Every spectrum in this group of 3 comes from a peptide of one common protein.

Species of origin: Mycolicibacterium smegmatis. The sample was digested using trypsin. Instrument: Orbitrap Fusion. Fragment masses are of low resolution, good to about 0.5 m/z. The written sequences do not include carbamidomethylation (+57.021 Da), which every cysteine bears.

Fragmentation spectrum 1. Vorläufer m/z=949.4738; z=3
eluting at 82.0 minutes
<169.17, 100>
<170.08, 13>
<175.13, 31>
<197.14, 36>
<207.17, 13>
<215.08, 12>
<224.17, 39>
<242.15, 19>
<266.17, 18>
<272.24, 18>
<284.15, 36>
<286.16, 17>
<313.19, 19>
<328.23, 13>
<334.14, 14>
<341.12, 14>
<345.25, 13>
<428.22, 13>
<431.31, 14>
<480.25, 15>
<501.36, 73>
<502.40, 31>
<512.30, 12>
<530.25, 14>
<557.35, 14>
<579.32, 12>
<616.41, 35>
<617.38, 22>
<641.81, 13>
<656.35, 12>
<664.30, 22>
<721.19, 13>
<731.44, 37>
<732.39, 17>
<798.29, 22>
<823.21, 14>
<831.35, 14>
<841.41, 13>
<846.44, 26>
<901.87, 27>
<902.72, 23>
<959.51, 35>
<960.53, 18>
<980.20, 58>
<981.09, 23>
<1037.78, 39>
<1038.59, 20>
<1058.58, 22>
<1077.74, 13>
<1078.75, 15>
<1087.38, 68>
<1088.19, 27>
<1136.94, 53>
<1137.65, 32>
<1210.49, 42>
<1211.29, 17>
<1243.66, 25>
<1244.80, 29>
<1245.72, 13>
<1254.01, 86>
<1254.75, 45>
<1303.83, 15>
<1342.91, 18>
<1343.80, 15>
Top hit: GSPVSFVVDGVHAHDVGQVLDDDGVAVR - 0.99
Explained peaks: y1 175.13; b3-18 224.17; b3 242.15; a4 313.19; y3-17 328.23; b4 341.12; y3 345.25; b5 428.22; y9^2 480.25; y5 501.36; y5+i 502.40; b6-18 557.35; y6 616.41; b7-18 656.35; y7 731.44; y7+i 732.39; y15^2 798.29; b17^2 831.35; y8 846.44; y17^2 or y26^3 901.87; y9 959.51; y9+i 960.53; y19^2 980.20; y20^2 1037.78; y10 1058.58; y21^2 1087.38; y22^2 1136.94; y23^2 1210.49; y12 1243.66; y24-18^2 1244.80; y24^2 1254.01; y26-18^2 or y13 1342.91

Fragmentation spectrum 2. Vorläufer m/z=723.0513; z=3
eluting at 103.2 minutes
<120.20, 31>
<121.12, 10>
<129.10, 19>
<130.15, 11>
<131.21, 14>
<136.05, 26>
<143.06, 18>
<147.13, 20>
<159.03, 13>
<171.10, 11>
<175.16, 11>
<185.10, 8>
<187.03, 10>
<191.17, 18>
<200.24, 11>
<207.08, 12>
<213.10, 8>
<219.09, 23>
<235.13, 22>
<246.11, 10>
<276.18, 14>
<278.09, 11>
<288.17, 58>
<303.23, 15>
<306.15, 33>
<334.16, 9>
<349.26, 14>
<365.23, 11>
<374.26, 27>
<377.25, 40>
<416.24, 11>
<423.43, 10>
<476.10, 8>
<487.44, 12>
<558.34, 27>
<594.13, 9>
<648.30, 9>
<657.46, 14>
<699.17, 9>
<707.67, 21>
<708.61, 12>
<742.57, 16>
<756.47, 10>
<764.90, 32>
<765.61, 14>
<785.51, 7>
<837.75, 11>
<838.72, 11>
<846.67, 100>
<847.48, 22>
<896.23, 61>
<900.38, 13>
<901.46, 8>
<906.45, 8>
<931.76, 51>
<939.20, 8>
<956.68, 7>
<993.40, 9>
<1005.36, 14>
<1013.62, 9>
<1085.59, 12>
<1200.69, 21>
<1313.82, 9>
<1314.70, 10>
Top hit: ASFAVYNTLDEVDRLVAGVK - 0.99
Explained peaks: imm F 120.20; y1-18 129.10; imm Y 136.05; y1 147.13; b2 159.03; y2 246.11; a3 278.09; b3-18 288.17; y3 303.23; b3 306.15; y4 374.26; b4 377.25; y12^2 657.46; y7 742.57; y14^2 764.90; y15^2 846.67; y16^2 896.23; y17^2 931.76; y9 956.68; y18^2 1005.36; y10 1085.59; y11 1200.69; y12 1313.82

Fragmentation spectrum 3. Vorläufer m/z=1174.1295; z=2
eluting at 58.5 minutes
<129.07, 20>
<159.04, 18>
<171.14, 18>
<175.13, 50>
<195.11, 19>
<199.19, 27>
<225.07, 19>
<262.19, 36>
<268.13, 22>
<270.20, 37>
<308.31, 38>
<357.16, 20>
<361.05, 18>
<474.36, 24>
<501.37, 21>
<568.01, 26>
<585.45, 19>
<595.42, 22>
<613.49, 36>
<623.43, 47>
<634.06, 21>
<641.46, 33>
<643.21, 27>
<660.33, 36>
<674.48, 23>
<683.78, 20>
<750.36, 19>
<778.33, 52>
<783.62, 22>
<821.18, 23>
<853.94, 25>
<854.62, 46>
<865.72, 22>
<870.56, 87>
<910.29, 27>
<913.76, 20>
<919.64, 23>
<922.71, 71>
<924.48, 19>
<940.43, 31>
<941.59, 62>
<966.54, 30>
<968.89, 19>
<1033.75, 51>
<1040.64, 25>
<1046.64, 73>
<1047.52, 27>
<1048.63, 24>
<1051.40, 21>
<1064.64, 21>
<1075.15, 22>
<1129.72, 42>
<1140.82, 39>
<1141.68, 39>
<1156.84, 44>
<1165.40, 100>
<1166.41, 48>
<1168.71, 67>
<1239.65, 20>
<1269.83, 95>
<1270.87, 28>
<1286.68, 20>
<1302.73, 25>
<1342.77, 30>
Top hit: VVAFSHHSNVTGAVAPVAELVSR - 0.99
Explained peaks: a2 171.14; y1 175.13; b2 199.19; y2 262.19; b3 270.20; y4 474.36; b6-18 623.43; b6 641.46; y6 674.48; a7 750.36; b7 778.33; y17^2 853.94; y8 870.56; y18^2 922.71; y9-17 924.48; y9 941.59; y10 1040.64; y21^2 1075.15; parent-18^2 1165.40; y12 1168.71; y13 1269.83; y13+i 1270.87

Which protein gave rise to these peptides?
Cysteine desulfurase (csd, I7FDC2).

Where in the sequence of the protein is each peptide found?
VVAFSHHSNVTGAVAPVAELVSR (173-195), GSPVSFVVDGVHAHDVGQVLDDDGVAVR (340-367), ASFAVYNTLDEVDRLVAGVK (388-407).

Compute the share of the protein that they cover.
Residues covered: 71; residues in the protein: 414; coverage: 17%.